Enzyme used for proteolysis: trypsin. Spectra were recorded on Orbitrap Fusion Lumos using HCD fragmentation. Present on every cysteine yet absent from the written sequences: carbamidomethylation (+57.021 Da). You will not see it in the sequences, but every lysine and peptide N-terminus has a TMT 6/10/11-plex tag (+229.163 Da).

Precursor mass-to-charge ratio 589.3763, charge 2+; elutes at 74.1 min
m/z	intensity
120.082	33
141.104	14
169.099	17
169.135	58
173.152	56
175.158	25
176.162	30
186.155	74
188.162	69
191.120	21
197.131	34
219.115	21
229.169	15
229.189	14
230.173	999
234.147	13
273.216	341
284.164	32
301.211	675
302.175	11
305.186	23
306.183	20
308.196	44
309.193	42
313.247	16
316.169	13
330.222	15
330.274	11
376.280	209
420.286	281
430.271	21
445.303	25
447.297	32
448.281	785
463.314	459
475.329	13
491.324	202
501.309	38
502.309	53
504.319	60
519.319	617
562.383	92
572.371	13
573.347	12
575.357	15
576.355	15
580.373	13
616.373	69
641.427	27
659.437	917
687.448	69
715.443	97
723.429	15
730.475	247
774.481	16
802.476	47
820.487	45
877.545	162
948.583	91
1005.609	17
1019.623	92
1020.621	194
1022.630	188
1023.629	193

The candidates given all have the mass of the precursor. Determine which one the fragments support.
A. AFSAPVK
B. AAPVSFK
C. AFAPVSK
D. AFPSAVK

Answer: C
b and y ions with a match: 6 for A, 4 for B, 13 for C and 6 for D.

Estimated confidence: 99%
Explained peaks:
376.280 → y1
463.314 → y2
562.383 → y3
659.437 → y4
330.222 → y4++
730.475 → y5
877.545 → y6
301.211 → b1
448.281 → b2
519.319 → b3
616.373 → b4
715.443 → b5
802.476 → b6
445.303 → y2-H2O
641.427 → y4-H2O
430.271 → b2-H2O
501.309 → b3-H2O
273.216 → a1
420.286 → a2
491.324 → a3
687.448 → a5
774.481 → a6
580.373 → p-H2O++
141.104 → int AP-CO
169.099 → int AP
169.135 → int PV-CO
191.120 → int FA-CO
197.131 → int PV
219.115 → int FA
284.164 → int PVS
316.169 → int FAP
120.082 → immonium F
230.173 → cleaved tag